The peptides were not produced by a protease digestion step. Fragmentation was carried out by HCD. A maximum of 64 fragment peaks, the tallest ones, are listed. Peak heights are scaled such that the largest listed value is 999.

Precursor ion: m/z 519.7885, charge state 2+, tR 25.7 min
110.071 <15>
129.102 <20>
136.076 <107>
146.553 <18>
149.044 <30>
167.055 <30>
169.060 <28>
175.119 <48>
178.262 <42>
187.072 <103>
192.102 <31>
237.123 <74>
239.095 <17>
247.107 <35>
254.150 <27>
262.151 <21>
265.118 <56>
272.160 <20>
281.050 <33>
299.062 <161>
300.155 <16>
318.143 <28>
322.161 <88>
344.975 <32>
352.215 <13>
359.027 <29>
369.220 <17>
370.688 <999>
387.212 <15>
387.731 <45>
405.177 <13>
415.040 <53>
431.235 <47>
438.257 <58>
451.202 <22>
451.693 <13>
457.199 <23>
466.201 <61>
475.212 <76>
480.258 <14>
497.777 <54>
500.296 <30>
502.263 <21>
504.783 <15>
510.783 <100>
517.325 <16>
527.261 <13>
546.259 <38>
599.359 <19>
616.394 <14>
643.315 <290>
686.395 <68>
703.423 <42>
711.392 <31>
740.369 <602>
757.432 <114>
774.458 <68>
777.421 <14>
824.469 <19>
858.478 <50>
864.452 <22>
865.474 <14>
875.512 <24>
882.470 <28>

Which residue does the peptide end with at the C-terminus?
Arginine, i.e. R.

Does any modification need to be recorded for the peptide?
No reportable modification.

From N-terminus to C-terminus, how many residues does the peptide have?
9 residues.

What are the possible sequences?
  YTASVVRSR, 0.99

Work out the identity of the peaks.
136.076 Imm-Y, 175.119 y1, 237.123 a2, 247.107 b2-H2O, 262.151 y2, 265.118 b2, 318.143 b3-H2O, 352.215 y6^2+, 387.731 y7^2+, 405.177 b4-H2O, 438.257 y8^2+, 500.296 y4-NH3, 510.783 precursor-H2O^2+, 517.325 y4, 599.359 y5-NH3, 616.394 y5, 686.395 y6-NH3, 703.423 y6, 757.432 y7-NH3, 774.458 y7, 777.421 b7, 858.478 y8-NH3, 864.452 b8, 875.512 y8

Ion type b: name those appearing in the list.
b2, b7 and b8.

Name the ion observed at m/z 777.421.
Peak m/z 777.421 -> b7: the first 7 residues (YTASVVR), charge 1+.

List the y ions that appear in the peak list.
y1, y2, y4, y5, y6, y7 and y8.